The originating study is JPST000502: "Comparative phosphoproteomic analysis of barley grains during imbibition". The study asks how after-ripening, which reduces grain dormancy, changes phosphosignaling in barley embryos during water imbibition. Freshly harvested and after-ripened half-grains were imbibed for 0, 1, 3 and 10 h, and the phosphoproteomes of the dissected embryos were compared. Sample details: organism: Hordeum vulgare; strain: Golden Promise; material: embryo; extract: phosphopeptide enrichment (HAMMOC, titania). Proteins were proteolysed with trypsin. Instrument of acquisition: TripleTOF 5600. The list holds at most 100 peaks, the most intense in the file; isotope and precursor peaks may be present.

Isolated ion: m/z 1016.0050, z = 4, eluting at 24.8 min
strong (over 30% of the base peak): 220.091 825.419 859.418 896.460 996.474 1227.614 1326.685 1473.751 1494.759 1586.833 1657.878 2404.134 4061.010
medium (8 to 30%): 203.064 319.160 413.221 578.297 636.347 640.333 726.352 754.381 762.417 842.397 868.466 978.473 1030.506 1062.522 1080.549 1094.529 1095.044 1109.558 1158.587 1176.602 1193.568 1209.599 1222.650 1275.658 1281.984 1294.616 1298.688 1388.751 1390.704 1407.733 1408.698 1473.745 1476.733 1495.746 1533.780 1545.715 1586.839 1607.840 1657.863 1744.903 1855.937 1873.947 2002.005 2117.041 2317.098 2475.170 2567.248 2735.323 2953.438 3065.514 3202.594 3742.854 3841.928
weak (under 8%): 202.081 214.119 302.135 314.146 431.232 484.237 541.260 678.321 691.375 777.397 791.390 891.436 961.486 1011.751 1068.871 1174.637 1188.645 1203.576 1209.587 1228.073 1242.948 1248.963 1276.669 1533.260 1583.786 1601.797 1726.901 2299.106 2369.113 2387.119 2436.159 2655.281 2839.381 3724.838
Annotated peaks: 220.091 = y2; 319.160 = y3; 859.418 = y9; 996.474 = y10; 1109.558 = y11; 1222.650 = y12; 1407.733 = y14; 1494.759 = y15; 1607.840 = y16; 1030.506 = y20++; 1094.529 = y21++; 2317.098 = y22; 2404.134 = y23; 2475.170 = y24; 1294.616 = y25++; 2735.323 = y26; 413.221 = b4; 726.352 = b7; 825.419 = b8; 896.460 = b9; 1080.549 = b11; 1227.614 = b12; 1326.685 = b13; 1473.751 = b14; 1586.833 = b15; 1657.863 = b16; 1744.903 = b17; 1873.947 = b18; 2002.005 = b19; 2117.041 = b20; 2567.248 = b24; 2839.381 = b27; 1476.733 = b28++; 3065.514 = b29; 1533.260 = b29++; 3202.594 = b30; 1601.797 = b30++; 3742.854 = b36; 3841.928 = b37; 202.081 = y2-H2O; 203.064 = y2-NH3; 302.135 = y3-NH3; 842.397 = y9-NH3; 978.473 = y10-H2O; 1390.704 = y14-NH3; 2299.106 = y22-H2O; 2387.119 = y23-NH3; 1193.568 = y23-H2O++; 1408.698 = y27-H2O++; 1062.522 = b11-H2O; 1209.599 = b12-H2O; 1726.901 = b17-H2O; 1855.937 = b18-H2O; 2436.159 = b23-H2O; 3724.838 = b36-H2O; 868.466 = a9; 1298.688 = a13; 1011.751 = p-NH3++++; 4061.010 = p; 214.119 = int(VN); 431.232 = int(PSFV); 484.237 = int(PSEVA); 541.260 = int(PN[Deamidated]GGTI); 578.297 = int(PSFVF)
What it could be:
1) RAGQPSEVAPSFVFLASEQDSSYISGQILHPN[Deamidated]GGTIVNS	probable
Mods: deamidation on N32 | Monoisotopic mass: 4059.9814 Da | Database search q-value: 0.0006